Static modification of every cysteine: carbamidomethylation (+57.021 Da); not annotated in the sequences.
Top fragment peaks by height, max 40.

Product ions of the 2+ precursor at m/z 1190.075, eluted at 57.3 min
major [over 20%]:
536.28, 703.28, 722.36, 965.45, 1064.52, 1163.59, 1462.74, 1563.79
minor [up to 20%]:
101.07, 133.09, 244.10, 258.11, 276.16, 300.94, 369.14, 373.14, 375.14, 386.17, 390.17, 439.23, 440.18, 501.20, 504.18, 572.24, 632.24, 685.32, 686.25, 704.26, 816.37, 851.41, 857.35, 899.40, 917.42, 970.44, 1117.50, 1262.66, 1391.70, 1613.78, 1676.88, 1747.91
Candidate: MDQEQALTAEVVVNEWPYEK
Conf.: 99%
Molecular formula: C105H159N25O36S; Matched intensity: 86%; Bond coverage: 16 of 19; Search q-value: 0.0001; Protein match: Ribosomal RNA small subunit methyltransferase H (rsmH, A0A1D2KU25); Protein positions: 127-146
Marked peaks: imm. Q (101.07), int. DQ (244.10), int. QE (258.11), y2 (276.16), int. DQE (373.14), b3 (375.14), int. QEQ (386.17), int. PYE (390.17), y3 (439.23), int. DQEQ (501.20), b4 (504.18), y4 (536.28), b5 (632.24), b6 (703.28), y5 (722.36), b7 (816.37), y6 (851.41), b8-18 (899.40), b8 (917.42), y7 (965.45), b9-18 (970.44), y8 (1064.52), b10 (1117.50), y9 (1163.59), y10 (1262.66), y11 (1391.70), y12 (1462.74), y13 (1563.79), y14 (1676.88), y15 (1747.91)

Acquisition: Conditions of this sample: material: bacterial cells; medium: meat simulation medium; time: exponential growth phase. Peptides were generated by digestion with trypsin. Measured on Q Exactive HF-X (HCD).